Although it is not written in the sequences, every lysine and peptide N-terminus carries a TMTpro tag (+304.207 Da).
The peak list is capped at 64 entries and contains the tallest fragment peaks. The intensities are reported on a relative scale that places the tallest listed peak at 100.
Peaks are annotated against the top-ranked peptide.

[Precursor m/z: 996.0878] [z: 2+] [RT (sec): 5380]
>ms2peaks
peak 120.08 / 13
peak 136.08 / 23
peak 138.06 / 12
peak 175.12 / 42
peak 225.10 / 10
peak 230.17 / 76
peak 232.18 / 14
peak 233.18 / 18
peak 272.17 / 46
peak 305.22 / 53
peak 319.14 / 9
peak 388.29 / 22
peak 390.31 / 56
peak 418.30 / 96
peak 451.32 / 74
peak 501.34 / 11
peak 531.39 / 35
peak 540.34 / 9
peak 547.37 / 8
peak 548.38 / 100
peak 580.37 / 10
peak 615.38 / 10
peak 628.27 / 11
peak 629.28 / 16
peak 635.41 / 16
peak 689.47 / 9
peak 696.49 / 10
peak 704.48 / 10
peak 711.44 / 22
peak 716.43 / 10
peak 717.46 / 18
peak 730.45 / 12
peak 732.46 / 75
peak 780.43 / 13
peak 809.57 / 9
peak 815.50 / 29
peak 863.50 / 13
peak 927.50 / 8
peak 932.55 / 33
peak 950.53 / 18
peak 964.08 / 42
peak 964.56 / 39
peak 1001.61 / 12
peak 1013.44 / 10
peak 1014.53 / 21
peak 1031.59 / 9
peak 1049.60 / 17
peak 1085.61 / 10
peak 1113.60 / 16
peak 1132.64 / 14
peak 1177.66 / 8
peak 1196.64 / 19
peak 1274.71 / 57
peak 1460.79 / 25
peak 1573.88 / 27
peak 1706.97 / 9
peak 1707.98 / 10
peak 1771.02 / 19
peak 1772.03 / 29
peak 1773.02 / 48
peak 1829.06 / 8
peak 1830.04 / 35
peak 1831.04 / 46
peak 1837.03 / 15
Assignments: 175.12 y(1) | 272.17 y(2) | 305.22 tag ion | 390.31 a(1) | 418.30 b(1) | 531.39 b(2) | 689.47 a(3) | 704.48 y(3) | 717.46 b(3) | 1177.66 y(8) | 1274.71 y(9) | 1460.79 y(10) | 1573.88 y(11)
Sequence: IIWPGGETEKPR
Estimated confidence: 99%
PTMs: only the fixed ones
Theoretical neutral mass: 1990.1497 Da
Precursor error: +5.7 ppm
Backbone bonds with an ion: 7 of 11
Protein: Glutamate receptor ionotropic, NMDA 1 (Grin1, P35438)
Protein positions: 379-390
Taxon: Mus musculus
Order not shown by the fragments: G5-E9

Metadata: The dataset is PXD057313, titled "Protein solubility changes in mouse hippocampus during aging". This one is from Mus musculus. Peptides were produced with trypsin as the protease. The instrument in this experiment was Orbitrap Exploris 480; ions were fragmented by HCD.